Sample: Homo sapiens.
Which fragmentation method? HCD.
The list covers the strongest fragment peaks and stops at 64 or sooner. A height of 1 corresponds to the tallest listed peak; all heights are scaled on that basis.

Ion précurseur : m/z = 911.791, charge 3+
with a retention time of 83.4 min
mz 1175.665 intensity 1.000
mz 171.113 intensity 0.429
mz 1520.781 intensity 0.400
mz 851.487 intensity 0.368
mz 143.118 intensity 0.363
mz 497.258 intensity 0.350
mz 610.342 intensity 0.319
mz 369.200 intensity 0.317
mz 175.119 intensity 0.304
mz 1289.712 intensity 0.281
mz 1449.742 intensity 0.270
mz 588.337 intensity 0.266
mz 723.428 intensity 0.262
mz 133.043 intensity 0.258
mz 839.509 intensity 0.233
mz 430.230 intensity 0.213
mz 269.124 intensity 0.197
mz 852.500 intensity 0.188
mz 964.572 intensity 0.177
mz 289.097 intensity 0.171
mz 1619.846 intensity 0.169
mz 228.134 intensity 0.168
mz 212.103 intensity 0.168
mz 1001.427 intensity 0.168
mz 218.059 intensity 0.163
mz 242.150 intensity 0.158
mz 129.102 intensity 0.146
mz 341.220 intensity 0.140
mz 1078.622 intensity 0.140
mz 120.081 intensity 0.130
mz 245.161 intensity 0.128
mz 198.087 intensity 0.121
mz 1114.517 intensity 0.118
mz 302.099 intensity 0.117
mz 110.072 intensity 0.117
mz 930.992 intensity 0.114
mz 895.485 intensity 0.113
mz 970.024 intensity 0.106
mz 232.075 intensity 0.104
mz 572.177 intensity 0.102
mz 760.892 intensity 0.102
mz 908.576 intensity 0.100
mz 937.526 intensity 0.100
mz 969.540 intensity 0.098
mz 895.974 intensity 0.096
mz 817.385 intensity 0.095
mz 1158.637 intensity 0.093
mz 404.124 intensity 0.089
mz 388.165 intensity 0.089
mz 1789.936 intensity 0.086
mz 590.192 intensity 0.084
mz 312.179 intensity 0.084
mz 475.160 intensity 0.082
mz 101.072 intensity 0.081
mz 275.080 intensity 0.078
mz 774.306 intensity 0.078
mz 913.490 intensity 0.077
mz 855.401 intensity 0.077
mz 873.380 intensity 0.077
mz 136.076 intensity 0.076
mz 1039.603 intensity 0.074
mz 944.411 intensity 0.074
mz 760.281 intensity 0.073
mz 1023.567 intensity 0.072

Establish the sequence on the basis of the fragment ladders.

With a charge of 3+, the precursor at m/z 911.791 amounts to 2732.351 Da as a neutral molecule.

y ladder as read from the C-terminus, with water plus a proton (19.018) as the base:
y1 175.119: +156.101 = R
y2 312.179: +137.060 = H
y3 369.200: +57.021 = G
y4 497.258: +128.058 = Q
y5 610.342: +113.084 = L/I
y6 723.428: +113.086 = L/I
y7 851.487: +128.059 = Q
y8 964.572: +113.085 = L/I
y9 1078.622: +114.050 = N
y10 1175.665: +97.043 = P
y11 1289.712: +114.047 = N
y12 1449.742: +160.030 = C(+57.02)
y13 1520.781: +71.039 = A
y14 1619.846: +99.065 = V
y16 1789.936: +170.090 = a gap that fits A + V, or G + L/I (order open)
Beyond the last y ion, up to the whole peptide (MH+): 943.42 = an unresolved gap

With a proton (1.007) as the starting point, the b ladder from the N-terminus reads:
b2 171.113: +170.106 = a gap that fits A + V, or G + L/I (order open)
b3 228.134: +57.021 = G
b4 388.165: +160.031 = C(+57.02)
b 873.380: +485.215 = an unresolved gap
b 944.411: +71.031 = A
b 1001.427: +57.016 = G
b 1114.517: +113.090 = L/I

From these steps alone: {170.106}GC(cam){485.215}AGLVAC(cam)NPNLQLLQGHR. L stands for leucine or isoleucine, which have the same mass.

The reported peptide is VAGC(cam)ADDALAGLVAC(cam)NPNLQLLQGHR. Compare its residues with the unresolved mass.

Gap 170.106 -> VA (170.106)
Gap 485.215 -> ADDAL (485.212)
Peptide mass: 2732.349 Da (calculated).

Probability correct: 0.99
Peak labels: 1175.665 -> y10, 171.113 -> b2, 1520.781 -> y13, 851.487 -> y7, 143.118 -> a2, 497.258 -> y4, 610.342 -> y5, 369.200 -> y3, 175.119 -> y1, 1289.712 -> y11, 1449.742 -> y12, 588.337 -> y10++, 723.428 -> y6, 133.043 -> Imm-C(cam), 964.572 -> y8, 289.097 -> internal-AGC(cam), 1619.846 -> y14, 228.134 -> b3, 212.103 -> internal-NP, 1001.427 -> b11, 218.059 -> internal-GC(cam), 242.150 -> internal-LQ, 341.220 -> internal-AGLV, 1078.622 -> y9, 1114.517 -> b12, 302.099 -> internal-ADD, 110.072 -> Imm-H, 930.992 -> y17++, 895.485 -> y16++, 232.075 -> internal-C(cam)A, 760.892 -> y13++, 1158.637 -> y10-NH3, 404.124 -> internal-GC(cam)AD, 388.165 -> b4, 1789.936 -> y16, 312.179 -> y2, 101.072 -> Imm-Q, 275.080 -> internal-C(cam)N, 873.380 -> b9, 944.411 -> b10